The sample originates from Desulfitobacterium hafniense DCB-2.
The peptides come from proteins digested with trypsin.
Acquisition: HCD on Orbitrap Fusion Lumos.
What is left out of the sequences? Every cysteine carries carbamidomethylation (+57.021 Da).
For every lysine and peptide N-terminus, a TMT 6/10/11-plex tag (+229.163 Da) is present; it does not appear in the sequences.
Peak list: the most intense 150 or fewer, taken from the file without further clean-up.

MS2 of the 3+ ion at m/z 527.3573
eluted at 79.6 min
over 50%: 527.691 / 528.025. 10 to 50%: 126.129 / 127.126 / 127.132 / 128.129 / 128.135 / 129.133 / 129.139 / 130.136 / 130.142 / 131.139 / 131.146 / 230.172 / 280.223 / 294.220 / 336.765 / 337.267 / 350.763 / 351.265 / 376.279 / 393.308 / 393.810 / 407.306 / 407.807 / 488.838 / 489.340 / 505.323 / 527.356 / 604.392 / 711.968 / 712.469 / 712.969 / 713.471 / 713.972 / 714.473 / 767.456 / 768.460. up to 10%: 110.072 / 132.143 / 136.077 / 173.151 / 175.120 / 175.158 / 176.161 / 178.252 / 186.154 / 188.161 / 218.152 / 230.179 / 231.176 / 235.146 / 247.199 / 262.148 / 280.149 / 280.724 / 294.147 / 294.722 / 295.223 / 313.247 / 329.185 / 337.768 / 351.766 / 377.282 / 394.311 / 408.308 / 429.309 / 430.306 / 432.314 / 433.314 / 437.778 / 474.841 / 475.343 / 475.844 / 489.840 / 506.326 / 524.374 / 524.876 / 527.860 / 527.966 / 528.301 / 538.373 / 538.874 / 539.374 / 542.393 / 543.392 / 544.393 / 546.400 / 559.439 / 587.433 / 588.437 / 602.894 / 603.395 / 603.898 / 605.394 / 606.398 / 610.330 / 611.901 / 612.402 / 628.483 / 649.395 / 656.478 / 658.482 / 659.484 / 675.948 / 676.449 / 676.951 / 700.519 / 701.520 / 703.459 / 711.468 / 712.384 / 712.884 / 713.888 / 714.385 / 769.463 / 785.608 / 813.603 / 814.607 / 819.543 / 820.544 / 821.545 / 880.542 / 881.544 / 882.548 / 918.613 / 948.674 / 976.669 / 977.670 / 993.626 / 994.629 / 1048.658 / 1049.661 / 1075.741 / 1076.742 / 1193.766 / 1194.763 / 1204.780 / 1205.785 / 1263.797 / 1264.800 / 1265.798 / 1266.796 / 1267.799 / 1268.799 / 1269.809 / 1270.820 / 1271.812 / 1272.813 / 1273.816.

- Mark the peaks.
  376.279  y1+ +K
505.323  y2+ +E
604.392  y3+ +V
767.456  y4+ +Y
880.542  y5+ +I
993.626  y6+ +L
587.433  b1+ +K
294.220  b1++
700.519  b2+ +L
350.763  b2++
813.603  b3+ +I
407.306  b3++
976.669  b4+ +Y
488.838  b4++
1075.741  b5+ +V
538.373  b5++
1204.780  b6+ +E
602.894  b6++
559.439  a1+
785.608  a3+
948.674  a4+
527.356  precursor+++
136.077  imm Y
230.172  tag ion
126.129  reporter ion
127.126  reporter ion
127.132  reporter ion
128.129  reporter ion
128.135  reporter ion
129.133  reporter ion
129.139  reporter ion
130.136  reporter ion
130.142  reporter ion
131.139  reporter ion
131.146  reporter ion
132.143  reporter ion iso1
231.176  tag ion iso1
294.722  b1++ iso1
295.223  b1++ iso2
351.265  b2++ iso1
351.766  b2++ iso2
377.282  y1+ iso1
407.807  b3++ iso1
408.308  b3++ iso2
489.340  b4++ iso1
489.840  b4++ iso2
506.326  y2+ iso1
538.874  b5++ iso1
539.374  b5++ iso2
588.437  b1+ iso1
603.395  b6++ iso1
603.898  b6++ iso2
605.394  y3+ iso1
606.398  y3+ iso2
701.520  b2+ iso1
768.460  y4+ iso1
769.463  y4+ iso2
814.607  b3+ iso1
881.544  y5+ iso1
882.548  y5+ iso2
1076.742  b5+ iso1
1205.785  b6+ iso1

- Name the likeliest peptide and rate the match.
  KLIYVEK
Probability correct: 99%

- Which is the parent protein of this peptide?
  Pyruvate formate-lyase (Dhaf_1246, B8G188), residues 572 to 578.

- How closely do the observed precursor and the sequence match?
  m/z (calc) = 527.3512; error = +11.6 ppm.

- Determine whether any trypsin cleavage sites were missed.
  1 missed: after K1.

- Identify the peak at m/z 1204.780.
  The peak at m/z 1204.780 is b6+: the first 6 residues (KLIYVE), charge 1+.